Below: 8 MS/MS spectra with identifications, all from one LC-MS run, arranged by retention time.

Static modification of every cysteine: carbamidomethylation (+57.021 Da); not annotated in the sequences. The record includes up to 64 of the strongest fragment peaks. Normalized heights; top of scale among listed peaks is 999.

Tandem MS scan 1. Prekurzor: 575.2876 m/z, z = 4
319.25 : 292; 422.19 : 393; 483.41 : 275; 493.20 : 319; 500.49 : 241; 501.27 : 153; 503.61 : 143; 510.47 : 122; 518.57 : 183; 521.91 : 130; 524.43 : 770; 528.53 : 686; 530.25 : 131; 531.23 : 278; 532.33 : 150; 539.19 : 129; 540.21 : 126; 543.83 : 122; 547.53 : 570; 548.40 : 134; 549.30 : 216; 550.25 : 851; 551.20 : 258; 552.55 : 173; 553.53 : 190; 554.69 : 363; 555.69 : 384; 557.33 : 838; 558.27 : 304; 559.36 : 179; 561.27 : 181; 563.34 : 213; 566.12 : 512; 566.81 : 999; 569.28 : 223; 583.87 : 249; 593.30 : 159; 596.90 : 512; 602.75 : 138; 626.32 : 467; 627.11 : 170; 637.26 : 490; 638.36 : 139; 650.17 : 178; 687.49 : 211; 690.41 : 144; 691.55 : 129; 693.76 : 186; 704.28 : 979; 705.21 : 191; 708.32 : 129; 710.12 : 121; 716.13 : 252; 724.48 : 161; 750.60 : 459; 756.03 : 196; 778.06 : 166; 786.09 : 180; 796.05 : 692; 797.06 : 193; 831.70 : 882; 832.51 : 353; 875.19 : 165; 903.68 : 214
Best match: AVYAVAHGLHQLLGCASGACSR
Assignment confidence: strong
Intensity explained: 26%
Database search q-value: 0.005
Stretches of unproven order: A1-H10, Q11-L13, C20-R22
Fragment matches:
422.19 → y3
493.20 → y4
510.47 → b10 2+
550.25 → y5
551.20 → y5 iso1
637.26 → y6
638.36 → y6 iso1
687.49 → b13 2+
708.32 → y7
716.13 → b14 2+
796.05 → b15 2+
831.70 → b16 2+
875.19 → b17 2+
903.68 → b18 2+

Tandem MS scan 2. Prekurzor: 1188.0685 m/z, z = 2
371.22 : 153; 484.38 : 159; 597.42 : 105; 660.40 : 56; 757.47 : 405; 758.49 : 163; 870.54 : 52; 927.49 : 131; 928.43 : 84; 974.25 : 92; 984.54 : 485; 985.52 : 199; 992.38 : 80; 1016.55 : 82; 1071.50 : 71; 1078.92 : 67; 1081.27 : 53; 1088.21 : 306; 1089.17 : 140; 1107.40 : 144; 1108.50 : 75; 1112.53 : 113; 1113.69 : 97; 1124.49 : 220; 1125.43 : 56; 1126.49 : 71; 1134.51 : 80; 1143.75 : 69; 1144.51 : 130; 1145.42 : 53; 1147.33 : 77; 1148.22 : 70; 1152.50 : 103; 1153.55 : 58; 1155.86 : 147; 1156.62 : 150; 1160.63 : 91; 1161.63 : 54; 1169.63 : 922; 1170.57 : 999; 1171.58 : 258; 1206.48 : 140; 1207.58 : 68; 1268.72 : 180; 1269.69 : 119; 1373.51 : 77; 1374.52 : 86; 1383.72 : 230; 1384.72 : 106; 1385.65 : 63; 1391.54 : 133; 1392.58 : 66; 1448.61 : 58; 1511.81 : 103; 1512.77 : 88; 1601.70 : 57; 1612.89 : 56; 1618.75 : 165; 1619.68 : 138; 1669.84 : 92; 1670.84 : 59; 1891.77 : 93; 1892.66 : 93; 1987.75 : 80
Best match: TVQDDM(+15.99)GTQDVGQGGICILVPR
Assignment confidence: very strong
Intensity explained: 65%
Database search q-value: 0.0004
Stretches of unproven order: T1-V2, Q3-M6, V20-R22
Fragment matches:
371.22 → y3
484.38 → y4
597.42 → y5
757.47 → y6
758.49 → y6 iso1
870.54 → y7
927.49 → y8
928.43 → y8 iso1
974.25 → b9-H2O
984.54 → y9
985.52 → y9 iso1
992.38 → b9
1078.92 → y20-H2O 2+
1088.21 → y20 2+
1107.40 → b10
1108.50 → b10 iso1
1112.53 → y10
1113.69 → y10 iso1
1169.63 → y11
1206.48 → b11
1207.58 → b11 iso1
1268.72 → y12
1269.69 → y12 iso1
1373.51 → b13-H2O
1374.52 → b13-NH3
1383.72 → y13
1384.72 → y13 iso1
1391.54 → b13
1392.58 → b13 iso1
1448.61 → b14
1511.81 → y14
1512.77 → y14 iso1
1601.70 → b16-NH3
1612.89 → y15
1618.75 → b16
1619.68 → b16 iso1
1669.84 → y16
1670.84 → y16 iso1
1891.77 → b18
1892.66 → b18 iso1

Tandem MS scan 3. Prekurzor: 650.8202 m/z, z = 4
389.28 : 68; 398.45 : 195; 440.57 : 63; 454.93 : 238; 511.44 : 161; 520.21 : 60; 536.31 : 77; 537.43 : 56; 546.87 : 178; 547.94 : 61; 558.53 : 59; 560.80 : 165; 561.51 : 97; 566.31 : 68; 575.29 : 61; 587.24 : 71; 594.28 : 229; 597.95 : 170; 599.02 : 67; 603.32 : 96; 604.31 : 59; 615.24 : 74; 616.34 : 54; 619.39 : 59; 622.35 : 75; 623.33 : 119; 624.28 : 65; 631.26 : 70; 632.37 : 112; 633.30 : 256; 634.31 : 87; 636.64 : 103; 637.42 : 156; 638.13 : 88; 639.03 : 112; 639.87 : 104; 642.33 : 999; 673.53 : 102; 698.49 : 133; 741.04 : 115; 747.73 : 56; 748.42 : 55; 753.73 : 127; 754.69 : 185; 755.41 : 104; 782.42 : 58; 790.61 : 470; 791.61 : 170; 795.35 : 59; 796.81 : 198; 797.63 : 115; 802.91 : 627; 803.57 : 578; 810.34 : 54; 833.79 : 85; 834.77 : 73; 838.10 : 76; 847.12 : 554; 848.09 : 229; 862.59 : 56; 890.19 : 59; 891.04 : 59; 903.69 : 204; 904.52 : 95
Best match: GHFNTTHLLALCDYFHHTFIR
Assignment confidence: very strong
Intensity explained: 36%
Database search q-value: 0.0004
Stretches of unproven order: G1-H2, F3-H7, C12-D13, Y14-F15, T18-R21
Fragment matches:
398.45 → b7 2+
454.93 → b8 2+
511.44 → b9 2+
536.31 → y4
546.87 → b10 2+
560.80 → y8 2+
603.32 → b11 2+
673.53 → y5
698.49 → y10 2+
741.04 → b13 2+
790.61 → y12 2+
795.35 → b7
802.91 → y19 3+
810.34 → y6
847.12 → y13 2+
903.69 → y14 2+

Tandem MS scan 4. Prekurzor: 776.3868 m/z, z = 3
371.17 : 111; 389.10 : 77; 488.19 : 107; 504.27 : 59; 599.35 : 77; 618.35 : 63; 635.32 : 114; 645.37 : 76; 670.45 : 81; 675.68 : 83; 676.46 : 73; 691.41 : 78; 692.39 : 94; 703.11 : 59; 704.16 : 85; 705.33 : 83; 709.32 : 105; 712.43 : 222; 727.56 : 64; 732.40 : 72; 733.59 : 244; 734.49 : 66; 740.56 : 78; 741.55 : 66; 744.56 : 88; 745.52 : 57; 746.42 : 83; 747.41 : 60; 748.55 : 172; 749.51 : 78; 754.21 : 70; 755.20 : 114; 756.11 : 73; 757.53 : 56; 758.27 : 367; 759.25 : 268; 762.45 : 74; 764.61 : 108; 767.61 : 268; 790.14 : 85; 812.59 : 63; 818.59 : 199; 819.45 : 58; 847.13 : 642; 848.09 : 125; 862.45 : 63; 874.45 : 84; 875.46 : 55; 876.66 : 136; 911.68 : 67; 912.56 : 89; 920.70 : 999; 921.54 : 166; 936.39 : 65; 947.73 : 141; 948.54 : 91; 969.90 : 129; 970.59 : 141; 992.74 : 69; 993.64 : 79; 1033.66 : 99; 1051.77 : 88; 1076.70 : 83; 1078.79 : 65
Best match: DSWVFGGIDPQSGAAVVHETVR
Assignment confidence: strong
Intensity explained: 41%
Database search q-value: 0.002
Stretches of unproven order: D1-W3, D9-S12, G13-V16, V17-H18, E19-R22
Fragment matches:
371.17 → b3-H2O or y6 2+
389.10 → b3
488.19 → b4
504.27 → y4
635.32 → b5
645.37 → b12 2+
692.39 → b6
709.32 → b14 2+ or y20 3+
733.59 → y14 2+
740.56 → y6
790.14 → y15 2+
818.59 → y16 2+
847.13 → y17 2+
862.45 → b8
912.56 → b18 2+
920.70 → y18 2+
969.90 → y19 2+

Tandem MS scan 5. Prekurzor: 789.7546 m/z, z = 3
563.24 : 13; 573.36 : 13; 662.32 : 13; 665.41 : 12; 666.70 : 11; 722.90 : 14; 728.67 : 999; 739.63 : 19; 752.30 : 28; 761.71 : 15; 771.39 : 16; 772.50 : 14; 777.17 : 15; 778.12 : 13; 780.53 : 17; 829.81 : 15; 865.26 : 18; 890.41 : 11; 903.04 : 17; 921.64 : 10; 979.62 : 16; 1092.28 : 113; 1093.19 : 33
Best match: LAPEDLANLTALRVLDVGGNCR
Assignment confidence: strong
Intensity explained: 79%
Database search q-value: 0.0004
Stretches of unproven order: P3-R22
Fragment matches:
728.67 → y20 3+
752.30 → y21 3+
1092.28 → y20 2+

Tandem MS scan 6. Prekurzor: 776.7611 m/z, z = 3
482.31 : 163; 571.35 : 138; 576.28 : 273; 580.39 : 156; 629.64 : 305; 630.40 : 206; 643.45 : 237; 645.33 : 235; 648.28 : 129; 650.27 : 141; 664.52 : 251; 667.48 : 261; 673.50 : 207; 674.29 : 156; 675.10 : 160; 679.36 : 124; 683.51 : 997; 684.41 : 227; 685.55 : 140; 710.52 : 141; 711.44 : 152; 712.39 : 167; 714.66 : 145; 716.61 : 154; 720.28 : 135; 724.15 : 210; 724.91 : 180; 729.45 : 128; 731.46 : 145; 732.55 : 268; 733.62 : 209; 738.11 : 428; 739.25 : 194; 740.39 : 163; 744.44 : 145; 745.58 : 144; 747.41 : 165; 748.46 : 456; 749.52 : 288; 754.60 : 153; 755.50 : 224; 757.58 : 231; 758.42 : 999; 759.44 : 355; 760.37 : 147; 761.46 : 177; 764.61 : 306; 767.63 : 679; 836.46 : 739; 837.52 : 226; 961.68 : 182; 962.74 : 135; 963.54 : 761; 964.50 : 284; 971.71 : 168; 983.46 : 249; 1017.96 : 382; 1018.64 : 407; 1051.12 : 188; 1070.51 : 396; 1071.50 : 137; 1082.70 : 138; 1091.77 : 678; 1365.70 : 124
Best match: IALTHGASLVPVVSFGENELFK
Assignment confidence: very strong
Intensity explained: 43%
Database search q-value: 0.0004
Stretches of unproven order: I1-V10, P11-V12, G16-E17, N18-E19
Fragment matches:
482.31 → b10 2+
571.35 → b12-H2O 2+
580.39 → b12 2+
629.64 → b13 2+
650.27 → y5
664.52 → b14-H2O 2+ or b7
673.50 → b14 2+
683.51 → y12 2+
738.11 → b15-H2O 2+
747.41 → b15 2+
836.46 → y7
837.52 → y7 iso1
961.68 → b19 2+
963.54 → b10
964.50 → b10 iso1
983.46 → y8
1017.96 → b20 2+
1070.51 → y9
1071.50 → y9 iso1
1082.70 → b21-H2O 2+
1091.77 → b21 2+
1365.70 → y12

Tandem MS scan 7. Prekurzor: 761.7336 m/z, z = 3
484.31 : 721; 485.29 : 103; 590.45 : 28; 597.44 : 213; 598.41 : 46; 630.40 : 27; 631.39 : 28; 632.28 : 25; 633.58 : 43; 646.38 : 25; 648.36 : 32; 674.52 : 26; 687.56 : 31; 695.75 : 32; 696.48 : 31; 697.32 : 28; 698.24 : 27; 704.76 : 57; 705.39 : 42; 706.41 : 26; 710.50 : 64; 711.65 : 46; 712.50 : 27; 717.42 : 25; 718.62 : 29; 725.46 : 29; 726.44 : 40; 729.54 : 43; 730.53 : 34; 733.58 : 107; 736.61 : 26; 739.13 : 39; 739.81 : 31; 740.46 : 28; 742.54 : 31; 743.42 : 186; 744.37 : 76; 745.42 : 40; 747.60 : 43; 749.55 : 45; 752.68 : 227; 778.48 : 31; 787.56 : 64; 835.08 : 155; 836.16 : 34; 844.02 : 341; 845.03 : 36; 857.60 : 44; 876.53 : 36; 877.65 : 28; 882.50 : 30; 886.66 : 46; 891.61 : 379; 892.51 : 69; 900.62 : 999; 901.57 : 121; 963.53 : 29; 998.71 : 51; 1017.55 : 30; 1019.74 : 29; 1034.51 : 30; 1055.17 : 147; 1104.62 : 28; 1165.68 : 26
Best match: HLSQSPDTEALSCFLIPVLR
Assignment confidence: strong
Intensity explained: 58%
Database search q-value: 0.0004
Stretches of unproven order: H1-L11, S12-C13, P17-L19
Fragment matches:
484.31 → y4
485.29 → y4 iso1
597.44 → y5
598.41 → y5 iso1
710.50 → y6
835.08 → b15-H2O 2+
844.02 → b15 2+
857.60 → y7
891.61 → b16-H2O 2+
900.62 → b16 2+
1055.17 → b19 2+
1104.62 → y9

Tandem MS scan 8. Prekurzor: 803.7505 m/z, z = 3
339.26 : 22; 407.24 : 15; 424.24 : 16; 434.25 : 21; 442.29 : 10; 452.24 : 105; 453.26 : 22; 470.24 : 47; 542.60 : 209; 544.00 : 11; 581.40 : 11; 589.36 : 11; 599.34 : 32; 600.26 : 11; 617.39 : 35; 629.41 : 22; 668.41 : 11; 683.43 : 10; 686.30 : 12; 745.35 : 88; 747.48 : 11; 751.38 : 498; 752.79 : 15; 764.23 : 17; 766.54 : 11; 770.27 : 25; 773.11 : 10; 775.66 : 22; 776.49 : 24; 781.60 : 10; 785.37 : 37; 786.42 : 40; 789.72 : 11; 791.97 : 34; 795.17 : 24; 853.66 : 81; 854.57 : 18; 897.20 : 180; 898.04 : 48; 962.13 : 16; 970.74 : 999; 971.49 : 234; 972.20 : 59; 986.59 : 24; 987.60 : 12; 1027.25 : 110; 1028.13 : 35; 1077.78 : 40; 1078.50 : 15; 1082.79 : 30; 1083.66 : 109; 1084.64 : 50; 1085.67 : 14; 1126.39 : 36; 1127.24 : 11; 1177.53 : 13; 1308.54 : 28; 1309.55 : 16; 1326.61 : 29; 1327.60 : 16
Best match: TGPTIFSPFCSMPPLFPTVGKK
Assignment confidence: strong
Intensity explained: 76%
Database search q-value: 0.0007
Stretches of unproven order: P8-M12, P14-L15, P17-K22
Fragment matches:
339.26 → b4-H2O
452.24 → b5-H2O
453.26 → b5-H2O iso1
470.24 → b5
542.60 → y10 2+
617.39 → b6
629.41 → y6
745.35 → y20-H2O 3+
751.38 → y20 3+
770.27 → y21 3+
776.49 → y7
853.66 → y15 2+
897.20 → y16 2+
970.74 → y17 2+
986.59 → y9
987.60 → y9 iso1
1027.25 → y18 2+
1077.78 → y19 2+
1083.66 → y10
1084.64 → y10 iso1
1126.39 → y20 2+
1308.54 → b12-H2O
1309.55 → b12-H2O iso1
1326.61 → b12
1327.60 → b12 iso1

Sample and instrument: Recorded for this sample: run type: standard; material: synthetic tryptic peptide pool. The instrument was Orbitrap Fusion ETD, and the fragmentation method was CID. The fragment scans are low resolution (about ±0.5 m/z). Sample: chemically synthesised peptides.